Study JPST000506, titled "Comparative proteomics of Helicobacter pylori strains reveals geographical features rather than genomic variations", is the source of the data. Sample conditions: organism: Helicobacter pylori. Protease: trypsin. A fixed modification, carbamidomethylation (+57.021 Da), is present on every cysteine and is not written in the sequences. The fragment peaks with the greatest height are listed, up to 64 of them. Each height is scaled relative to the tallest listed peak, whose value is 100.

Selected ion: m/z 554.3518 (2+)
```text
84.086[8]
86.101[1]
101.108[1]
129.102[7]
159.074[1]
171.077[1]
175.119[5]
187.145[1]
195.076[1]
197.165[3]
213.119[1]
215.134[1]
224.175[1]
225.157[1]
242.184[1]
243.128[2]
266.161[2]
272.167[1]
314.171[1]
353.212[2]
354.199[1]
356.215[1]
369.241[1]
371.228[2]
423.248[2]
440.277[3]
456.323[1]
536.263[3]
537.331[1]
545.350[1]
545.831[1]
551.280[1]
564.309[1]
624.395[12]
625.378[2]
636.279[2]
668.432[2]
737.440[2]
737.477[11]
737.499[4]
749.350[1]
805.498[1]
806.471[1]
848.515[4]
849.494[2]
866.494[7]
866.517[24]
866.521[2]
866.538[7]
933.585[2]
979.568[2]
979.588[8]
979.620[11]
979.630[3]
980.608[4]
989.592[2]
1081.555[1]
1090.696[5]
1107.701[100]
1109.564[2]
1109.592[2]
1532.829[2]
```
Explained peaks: [(175.12, "y1"), (440.28, "y3"), (624.40, "y5"), (737.48, "y6"), (369.24, "y6++"), (866.52, "y7"), (979.62, "y8"), (242.18, "b2"), (371.23, "b3"), (668.43, "b6"), (805.50, "b7"), (933.59, "b8"), (423.25, "y3-NH3"), (848.52, "y7-H2O"), (849.49, "y7-NH3"), (224.18, "b2-H2O"), (225.16, "b2-NH3"), (353.21, "b3-H2O"), (354.20, "b3-NH3"), (537.33, "b5-H2O"), (101.11, "a1"), (545.35, "precursor-H2O++"), (545.83, "precursor-NH3++"), (1107.70, "precursor"), (314.17, "internal ELA"), (356.22, "internal LEL")]
First choice: KLELALHKR - near certain, 99%
Modified residues: none
Formula: C50H90N16O12
Theoretical neutral mass: 1106.6924 Da
Precursor error: -3.0 ppm
Explained intensity: 60%
Backbone bonds with an ion: 7 of 8
Taxon: Helicobacter pylori
Precursor neutral mass: 1106.689 Da